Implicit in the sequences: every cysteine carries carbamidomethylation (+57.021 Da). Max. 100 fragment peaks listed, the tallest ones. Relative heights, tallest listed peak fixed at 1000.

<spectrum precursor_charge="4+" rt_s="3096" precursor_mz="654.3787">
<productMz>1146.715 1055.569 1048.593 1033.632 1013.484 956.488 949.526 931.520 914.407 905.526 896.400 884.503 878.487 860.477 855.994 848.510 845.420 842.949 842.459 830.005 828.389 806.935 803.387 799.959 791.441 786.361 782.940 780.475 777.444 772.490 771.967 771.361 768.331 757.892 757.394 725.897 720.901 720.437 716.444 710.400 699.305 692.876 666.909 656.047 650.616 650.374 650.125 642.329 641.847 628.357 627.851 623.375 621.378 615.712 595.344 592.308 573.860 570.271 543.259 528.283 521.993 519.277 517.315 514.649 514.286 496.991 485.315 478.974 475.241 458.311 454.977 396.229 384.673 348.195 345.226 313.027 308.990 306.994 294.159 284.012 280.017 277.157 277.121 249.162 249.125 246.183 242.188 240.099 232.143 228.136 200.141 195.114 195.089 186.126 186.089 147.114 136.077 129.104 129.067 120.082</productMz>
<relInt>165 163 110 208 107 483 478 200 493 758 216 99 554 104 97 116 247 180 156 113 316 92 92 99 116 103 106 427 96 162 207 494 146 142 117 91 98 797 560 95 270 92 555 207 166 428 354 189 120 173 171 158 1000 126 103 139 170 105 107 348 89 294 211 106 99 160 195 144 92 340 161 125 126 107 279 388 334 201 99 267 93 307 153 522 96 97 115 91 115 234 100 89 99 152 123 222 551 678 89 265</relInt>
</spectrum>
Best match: (+42.01)-SQERVEGKVQVSVLKGQVYILGR
Probability correct: 99%
Modified residues: acetylation on the N-terminus | Molecular formula: C115H196N34O35 | Mass error: +9.7 ppm | Source protein: Argininosuccinate synthase (ASS1, P00966) | Species: Homo sapiens | Order not fixed by the main ion series: S1-R4, S12-V13, G22-R23
Interpreted peaks: 232.143: y2; 345.226: y3; 458.311: y4; 621.378: y5; 720.437: y6; 848.510: y7; 905.526: y8; 1033.632: y9; 517.315: y9^2; 1146.715: y10; 573.860: y10^2; 666.909: y12^2; 716.444: y13^2; 780.475: y14^2; 830.005: y15^2; 543.259: b4; 642.329: b5; 771.361: b6; 828.389: b7; 956.488: b8; 1055.569: b9; 528.283: b9^2; 592.308: b10^2; 641.847: b11^2; 791.441: b14^2; 771.967: y14-NH3^2; 240.099: b2-H2O; 519.277: b9-H2O^2; 725.897: b13-H2O^2; 782.940: b14-NH3^2; 650.125: precursor-NH3^4; 186.089: internal GQ; 186.126: internal GK; 200.141: internal VQ-CO; 228.136: internal VQ; 242.188: internal LK; 249.162: internal YI-CO; 277.157: internal YI; 136.077: imm(Y); 650.374: precursor-NH3^4+i

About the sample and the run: Sample species: Homo sapiens. The enzyme used for digestion was trypsin. The fragments were produced by HCD.